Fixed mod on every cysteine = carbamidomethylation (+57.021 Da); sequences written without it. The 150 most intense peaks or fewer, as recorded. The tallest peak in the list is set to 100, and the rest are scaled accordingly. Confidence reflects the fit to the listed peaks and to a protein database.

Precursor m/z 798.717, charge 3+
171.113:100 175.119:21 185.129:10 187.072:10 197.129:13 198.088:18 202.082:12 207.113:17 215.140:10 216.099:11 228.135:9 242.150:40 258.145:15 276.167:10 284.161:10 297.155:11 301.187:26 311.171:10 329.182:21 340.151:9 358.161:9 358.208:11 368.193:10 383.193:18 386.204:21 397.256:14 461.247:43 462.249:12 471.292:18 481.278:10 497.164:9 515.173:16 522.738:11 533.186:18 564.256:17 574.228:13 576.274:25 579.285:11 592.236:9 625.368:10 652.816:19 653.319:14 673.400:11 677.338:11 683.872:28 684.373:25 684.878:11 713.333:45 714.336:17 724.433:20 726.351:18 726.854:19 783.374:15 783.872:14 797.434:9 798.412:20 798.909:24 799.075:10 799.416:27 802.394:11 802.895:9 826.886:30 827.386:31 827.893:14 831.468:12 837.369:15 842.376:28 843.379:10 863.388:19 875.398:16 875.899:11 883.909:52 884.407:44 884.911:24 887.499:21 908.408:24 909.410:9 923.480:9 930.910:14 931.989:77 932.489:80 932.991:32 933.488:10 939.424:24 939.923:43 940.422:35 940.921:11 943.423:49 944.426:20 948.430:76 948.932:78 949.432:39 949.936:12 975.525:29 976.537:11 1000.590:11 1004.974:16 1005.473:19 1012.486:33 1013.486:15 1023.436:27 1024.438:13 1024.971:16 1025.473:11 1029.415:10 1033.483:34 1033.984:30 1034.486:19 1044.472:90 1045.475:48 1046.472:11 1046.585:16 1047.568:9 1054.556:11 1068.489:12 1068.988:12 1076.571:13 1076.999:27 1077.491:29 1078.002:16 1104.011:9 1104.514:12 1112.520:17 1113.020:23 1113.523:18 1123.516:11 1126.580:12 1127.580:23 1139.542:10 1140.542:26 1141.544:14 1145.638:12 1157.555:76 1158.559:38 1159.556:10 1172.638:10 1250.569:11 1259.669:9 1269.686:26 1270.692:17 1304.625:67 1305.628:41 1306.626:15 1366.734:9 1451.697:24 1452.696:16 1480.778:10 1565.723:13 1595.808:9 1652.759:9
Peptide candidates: {"GIASGIENSNFFLTTEHDGQTR": "confident"}
PTMs: none
Chemical formula: C102H156N30O37
Monoisotopic mass: 2393.1248 Da
Matched intensity: 63%
Bonds covered: 19 of 21
From protein: Homoserine kinase (thrB, Q0K848)
Residues: 29-50
Taxon: Cupriavidus necator
Measured neutral mass: 2393.129 Da
Residues the ladder does not order: G1-I2, G19-Q20
Fragment ions:
  171.113 b2
  1044.472 y9
  948.932 y16++ M+1
  948.430 y16++
  1157.555 y10
  1304.625 y11
  883.909 y15++
  943.423 y8
  1045.475 y9 M+1
  713.333 y6
  884.407 y15++ M+1
  461.247 y4
  939.923 y16-NH3++
  1305.628 y11 M+1
  242.150 b3
  949.432 y16++ M+2
  1158.559 y10 M+1
  940.422 y16-NH3++ M+1
  1033.483 y18++
  827.386 y14++ M+1
  1033.984 y18++ M+1
  826.886 y14++
  1077.491 y19++ M+1
  842.376 y7
  1076.999 y19++
  301.187 a4
  576.274 y5
  939.424 y16-H2O++
  884.911 y15++ M+2
  1113.020 y20++ M+1
  175.119 y1
  386.204 b5
  329.182 b4
  944.426 y8 M+1
  1005.473 y17++ M+1
  726.854 y12++ M+1
  652.816 y11++
  1034.486 y18++ M+2
  726.351 y12++
  198.088 int. ASG-H2O
  1113.523 y20++ M+2
  1112.520 y20++
  714.336 y6 M+1
  875.398 y15-NH3++
  1004.974 y17++
  1078.002 y19++ M+2
  1024.971 y18-NH3++
  783.374 y13++
  258.145 int. SGI
  1306.626 y11 M+2
  827.893 y14++ M+2
  653.319 y11++ M+1
  783.872 y13++ M+1
  1565.723 y13
  197.129 int. LT-H2O
  1068.988 y19-NH3++ M+1
  202.082 int. NS
  462.249 y4 M+1
  1104.514 y20-NH3++ M+1
  949.936 y16++ M+3
  1068.489 y19-NH3++
  579.285 y10++
  522.738 y9++
  875.899 y15-NH3++ M+1
  1046.472 y9 M+2
  940.921 y16-NH3++ M+2
  216.099 int. ASG
  1025.473 y18-NH3++ M+1
  358.208 a5
  215.140 int. LT
  843.379 y7 M+1
  481.278 b6-H2O
  185.129 int. IA
  276.167 y2
  1159.556 y10 M+2
  1139.542 y10-H2O
  368.193 b5-H2O
  311.171 b4-H2O
  1104.011 y20-NH3++
  1652.759 y14

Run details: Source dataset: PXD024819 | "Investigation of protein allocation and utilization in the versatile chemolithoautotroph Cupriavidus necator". The sample was taken from Cupriavidus necator H16. Experimental condition: strain: H16 (DSM 428); genome: GCA_000009285.2; material: whole cells; setting: chemostat steady state; medium: minimal medium, ammonium limitation (fructose carbon source); dilution rate: 0.25 per hour. Digested with trypsin. Which instrument and fragmentation? Q Exactive HF and HCD.